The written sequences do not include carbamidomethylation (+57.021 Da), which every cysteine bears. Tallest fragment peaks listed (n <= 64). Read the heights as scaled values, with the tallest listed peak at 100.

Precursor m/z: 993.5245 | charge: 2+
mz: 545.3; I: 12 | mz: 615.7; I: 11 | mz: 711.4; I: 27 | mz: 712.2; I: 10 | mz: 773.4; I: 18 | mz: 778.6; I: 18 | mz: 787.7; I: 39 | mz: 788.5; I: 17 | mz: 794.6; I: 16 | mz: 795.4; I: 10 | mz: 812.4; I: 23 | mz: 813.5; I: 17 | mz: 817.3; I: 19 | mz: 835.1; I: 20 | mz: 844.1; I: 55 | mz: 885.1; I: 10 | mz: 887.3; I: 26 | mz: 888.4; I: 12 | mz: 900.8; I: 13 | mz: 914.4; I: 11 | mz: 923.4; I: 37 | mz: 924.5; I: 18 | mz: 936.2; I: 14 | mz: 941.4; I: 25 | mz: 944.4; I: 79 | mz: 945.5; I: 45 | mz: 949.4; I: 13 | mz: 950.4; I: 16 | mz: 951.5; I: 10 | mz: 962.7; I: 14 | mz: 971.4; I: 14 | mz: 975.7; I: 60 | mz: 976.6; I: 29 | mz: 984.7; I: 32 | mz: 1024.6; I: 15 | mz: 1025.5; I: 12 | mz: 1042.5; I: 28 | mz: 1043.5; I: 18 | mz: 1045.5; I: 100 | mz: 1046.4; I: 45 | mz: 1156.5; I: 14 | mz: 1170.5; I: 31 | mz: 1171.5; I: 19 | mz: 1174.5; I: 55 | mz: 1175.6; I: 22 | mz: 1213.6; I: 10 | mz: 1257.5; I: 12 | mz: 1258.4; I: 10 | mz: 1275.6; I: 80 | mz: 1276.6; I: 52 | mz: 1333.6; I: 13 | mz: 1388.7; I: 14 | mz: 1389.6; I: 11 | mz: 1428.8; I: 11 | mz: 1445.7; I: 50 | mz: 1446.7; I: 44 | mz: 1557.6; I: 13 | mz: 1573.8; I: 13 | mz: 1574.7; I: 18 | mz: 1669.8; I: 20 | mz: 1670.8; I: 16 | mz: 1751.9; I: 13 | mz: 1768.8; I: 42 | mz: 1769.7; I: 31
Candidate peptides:
1. DAIIQGLTETGNDLDLVAK: 0.99
PTMs: none; Monoisotopic mass: 1985.0317 Da; Matched intensity: 71%; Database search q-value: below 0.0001; Precursor neutral mass: 1985.034 Da
Marked peaks: y10 1045.5 | y12 1275.6 | y9 944.4 | y11 1174.5 | y16^2+ 844.1 | y12 M+1 1276.6 | y14 1445.7 | y10 M+1 1046.4 | y9 M+1 945.5 | y14 M+1 1446.7 | b17 1768.8 | y15^2+ 787.7 | b9-18 923.4 | precursor-18^2+ 984.7 | b17 M+1 1769.7 | b10 1042.5 | b7 711.4 | y8 887.3 | b9 941.4 | b8 812.4 | y11 M+1 1175.6 | y16-18^2+ 835.1 | b16 1669.8 | b10 M+1 1043.5 | y7 773.4 | b16 M+1 1670.8 | b10-18 1024.6 | y18^2+ 936.2 | y13 1388.7 | y11-18 1156.5 | b17-17 1751.9 | y15 1573.8 | y8 M+1 888.4 | y5 545.3 | y13 M+1 1389.6 | b12 1213.6

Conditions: The sample was prepared from Magallana gigas. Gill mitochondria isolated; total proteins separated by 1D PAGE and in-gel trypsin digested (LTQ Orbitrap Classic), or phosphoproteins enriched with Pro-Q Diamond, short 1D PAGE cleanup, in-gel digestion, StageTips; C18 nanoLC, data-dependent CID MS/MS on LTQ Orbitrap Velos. Sample details: material: gill mitochondria; extract: phosphoprotein-enriched mitochondrial proteins. Proteolysis was carried out with trypsin. Low-resolution MS/MS; allow 0.5 m/z on fragment masses.